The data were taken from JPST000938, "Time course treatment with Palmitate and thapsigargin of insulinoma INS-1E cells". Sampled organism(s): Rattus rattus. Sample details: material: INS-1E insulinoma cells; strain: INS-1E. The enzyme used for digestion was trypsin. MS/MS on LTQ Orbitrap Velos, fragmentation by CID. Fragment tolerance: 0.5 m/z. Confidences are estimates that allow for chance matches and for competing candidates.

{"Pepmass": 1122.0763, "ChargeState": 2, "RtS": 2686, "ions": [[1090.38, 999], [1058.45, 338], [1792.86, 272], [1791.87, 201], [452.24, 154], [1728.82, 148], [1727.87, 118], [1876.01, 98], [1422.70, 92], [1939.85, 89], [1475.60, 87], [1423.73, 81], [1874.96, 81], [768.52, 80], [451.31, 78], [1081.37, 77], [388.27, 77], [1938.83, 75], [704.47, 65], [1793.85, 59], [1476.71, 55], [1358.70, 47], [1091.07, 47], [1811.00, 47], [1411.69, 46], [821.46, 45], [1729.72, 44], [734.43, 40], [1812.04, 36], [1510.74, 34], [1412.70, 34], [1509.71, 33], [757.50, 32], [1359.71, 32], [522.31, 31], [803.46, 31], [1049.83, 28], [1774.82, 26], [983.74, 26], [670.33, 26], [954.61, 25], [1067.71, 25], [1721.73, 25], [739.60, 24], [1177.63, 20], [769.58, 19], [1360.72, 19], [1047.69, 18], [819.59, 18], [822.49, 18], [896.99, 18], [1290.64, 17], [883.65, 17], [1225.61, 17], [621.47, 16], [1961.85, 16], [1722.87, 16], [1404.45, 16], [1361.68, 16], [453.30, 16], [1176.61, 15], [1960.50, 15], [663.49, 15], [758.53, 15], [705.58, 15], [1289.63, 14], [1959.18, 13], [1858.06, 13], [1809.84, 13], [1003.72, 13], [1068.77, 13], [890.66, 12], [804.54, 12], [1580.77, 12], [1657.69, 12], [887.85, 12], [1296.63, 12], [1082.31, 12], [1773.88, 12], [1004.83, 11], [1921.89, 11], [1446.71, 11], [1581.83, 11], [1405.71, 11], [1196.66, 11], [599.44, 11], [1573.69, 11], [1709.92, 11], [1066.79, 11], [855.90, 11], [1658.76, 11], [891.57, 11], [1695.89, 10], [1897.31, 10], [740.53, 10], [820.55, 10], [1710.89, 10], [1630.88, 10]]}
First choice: [iTRAQ8plex]-M[Oxidation]PNASPEELADM[Oxidation]VAK[iTRAQ8plex]
Est. probability: 99%
Elemental formula: C81[13C]14H159N23[15N]2O32S2 | Precursor mass error: -2.4 ppm | Bonds covered: 8 of 14 | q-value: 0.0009 | Protein: Vitamin D-binding protein (Gc, P04276) | Residues: 430-444
Annotation: y(1) 451.31; y(2) 522.31; y(4) 768.52; y(6) 954.61; y(7) 1067.71; y(10) 1422.70; y(11) 1509.71; y(14) 1791.87; b(1) 452.24; b(4) 734.43; b(5) 821.46; b(11) 1475.60; b(13) 1721.73; b(14) 1792.86; b(5)-H2O 803.46; b(1) isotope 453.30; y(4) isotope 769.58; b(5)-H2O isotope 804.54; b(5) isotope 822.49; y(7) isotope 1068.77; y(10) isotope 1423.73; b(11) isotope 1476.71; y(11) isotope 1510.74; b(13) isotope 1722.87; b(14) isotope 1793.85